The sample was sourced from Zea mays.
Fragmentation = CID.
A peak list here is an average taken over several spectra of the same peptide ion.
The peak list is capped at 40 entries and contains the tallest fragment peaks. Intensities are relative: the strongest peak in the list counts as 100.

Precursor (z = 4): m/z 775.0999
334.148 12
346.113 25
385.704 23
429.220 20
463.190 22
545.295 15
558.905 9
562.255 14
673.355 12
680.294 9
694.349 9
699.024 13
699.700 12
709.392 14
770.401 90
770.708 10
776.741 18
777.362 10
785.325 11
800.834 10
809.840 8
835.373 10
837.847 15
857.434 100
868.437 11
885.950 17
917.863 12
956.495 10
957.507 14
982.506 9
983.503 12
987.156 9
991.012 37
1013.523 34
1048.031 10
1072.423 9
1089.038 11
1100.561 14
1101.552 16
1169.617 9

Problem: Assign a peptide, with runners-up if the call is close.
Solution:
1. FWEVIC[Carbamidomethyl]GEHGVDSTGC[Carbamidomethyl]YSGVSPQQLER (secure, 99%)

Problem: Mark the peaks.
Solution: 334.148 is b2, 385.704 is y6++, 429.220 is y7++, 463.190 is b3, 545.295 is y4, 562.255 is b4, 673.355 is y5, 770.401 is y6, 835.373 is b6, 837.847 is b15++, 857.434 is y7, 917.863 is b16++, 956.495 is y8, 1013.523 is y9, 1100.561 is y10, 1101.552 is y10 M+1